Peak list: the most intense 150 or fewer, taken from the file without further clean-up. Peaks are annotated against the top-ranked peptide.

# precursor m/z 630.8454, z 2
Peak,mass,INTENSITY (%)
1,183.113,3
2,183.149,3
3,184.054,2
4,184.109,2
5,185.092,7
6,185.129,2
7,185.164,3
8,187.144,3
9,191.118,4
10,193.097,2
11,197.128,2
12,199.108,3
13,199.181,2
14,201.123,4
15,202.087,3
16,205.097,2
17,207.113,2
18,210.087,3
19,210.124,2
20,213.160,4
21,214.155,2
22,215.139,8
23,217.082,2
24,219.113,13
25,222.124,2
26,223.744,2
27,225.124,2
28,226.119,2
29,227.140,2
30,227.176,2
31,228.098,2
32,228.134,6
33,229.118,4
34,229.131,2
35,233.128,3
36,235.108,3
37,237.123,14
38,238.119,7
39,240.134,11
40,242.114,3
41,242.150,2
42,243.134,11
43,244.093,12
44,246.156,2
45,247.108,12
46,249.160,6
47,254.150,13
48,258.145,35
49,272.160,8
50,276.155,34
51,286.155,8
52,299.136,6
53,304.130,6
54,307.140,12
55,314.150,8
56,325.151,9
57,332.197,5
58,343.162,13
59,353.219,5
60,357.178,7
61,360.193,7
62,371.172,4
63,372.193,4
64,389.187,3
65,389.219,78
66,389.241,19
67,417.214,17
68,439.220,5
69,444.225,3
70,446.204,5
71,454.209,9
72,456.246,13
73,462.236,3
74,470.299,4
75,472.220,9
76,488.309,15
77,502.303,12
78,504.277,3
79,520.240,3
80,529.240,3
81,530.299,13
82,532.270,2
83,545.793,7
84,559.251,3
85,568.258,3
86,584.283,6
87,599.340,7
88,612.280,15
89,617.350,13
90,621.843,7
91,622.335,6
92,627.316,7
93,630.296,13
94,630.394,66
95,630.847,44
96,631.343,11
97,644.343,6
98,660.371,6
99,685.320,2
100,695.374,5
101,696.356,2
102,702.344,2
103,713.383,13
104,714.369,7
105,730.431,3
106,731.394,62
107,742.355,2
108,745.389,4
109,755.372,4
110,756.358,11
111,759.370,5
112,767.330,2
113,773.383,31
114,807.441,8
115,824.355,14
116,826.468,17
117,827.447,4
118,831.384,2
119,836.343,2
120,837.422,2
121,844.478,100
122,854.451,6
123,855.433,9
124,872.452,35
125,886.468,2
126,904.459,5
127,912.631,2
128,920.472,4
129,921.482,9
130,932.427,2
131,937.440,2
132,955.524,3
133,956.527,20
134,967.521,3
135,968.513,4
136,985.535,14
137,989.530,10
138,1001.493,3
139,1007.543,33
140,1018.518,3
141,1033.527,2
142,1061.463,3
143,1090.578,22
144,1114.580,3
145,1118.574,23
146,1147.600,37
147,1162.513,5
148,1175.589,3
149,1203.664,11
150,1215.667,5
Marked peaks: 276.155 is y2 +EK | 389.241 is y3 +L | 488.309 is y4 +V | 617.350 is y5 +E | 731.394 is y6 +N | 844.478 is y7 +L | 1007.543 is y8 +Y | 504.277 is y8 2+ | 1090.578 is y9 +T(-18.01) | 545.793 is y9 2+ | 1203.664 is y10 +I | 254.150 is b3 +GIT(-18.01) | 417.214 is b4 +Y | 530.299 is b5 +L | 644.343 is b6 +N | 773.383 is b7 +E | 872.452 is b8 +V | 985.535 is b9 +L | 1114.580 is b10 +E | 258.145 is y2-H2O | 470.299 is y4-H2O | 599.340 is y5-H2O | 713.383 is y6-H2O | 714.369 is y6-NH3 | 826.468 is y7-H2O | 827.447 is y7-NH3 | 989.530 is y8-H2O | 627.316 is b6-NH3 | 755.372 is b7-H2O | 756.358 is b7-NH3 | 855.433 is b8-NH3 | 967.521 is b9-H2O | 968.513 is b9-NH3 | 389.219 is a4 | 502.303 is a5 | 745.389 is a7 | 621.843 is prec-H2O 2+ | 622.335 is prec-NH3 2+ | 630.847 is prec 2+ | 185.164 is internal VL-CO | 197.128 is internal IT(-18.01) | 201.123 is internal EV-CO | 213.160 is internal VL | 215.139 is internal LE-CO | 219.113 is internal T(-18.01)Y-CO | 225.124 is internal LE-H2O | 228.134 is internal LN | 229.118 is internal EV | 243.134 is internal LE | 244.093 is internal NE | 247.108 is internal T(-18.01)Y | 325.151 is internal NEV-H2O | 343.162 is internal NEV | 357.178 is internal LNE | 360.193 is internal IT(-18.01)Y | 456.246 is internal LNEV | 520.240 is internal YLNE
Putative IDs:
1. GIT(-18.01)YLNEVLEK, probability 0.85
2. none of these, probability 0.15
PTMs: dehydration on T3
Backbone bonds with an ion: 10 of 10
Source protein: Nucleoporin NUP57 (NUP57, P48837)
Position in protein: 519-529
Protein's organism: Saccharomyces cerevisiae
Measured neutral mass: 1259.676 Da
Stretches of unproven order: none

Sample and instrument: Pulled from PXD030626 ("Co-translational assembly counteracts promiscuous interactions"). The sample analysed here came from Saccharomyces cerevisiae. Strep-Tactin affinity pull-down eluates reduced (TCEP), alkylated (IAA), S-trap tryptic digestion, OASIS desalting; nano-LC C18 (50 cm) 90 min gradient, data-dependent HCD on Orbitrap Fusion Lumos. Conditions of this sample: material: affinity pull-down eluate. The proteins were cleaved with trypsin. Analysis was carried out on Orbitrap Fusion Lumos. Fragment peaks have been charge-reduced to 1+ wherever their charge could be determined.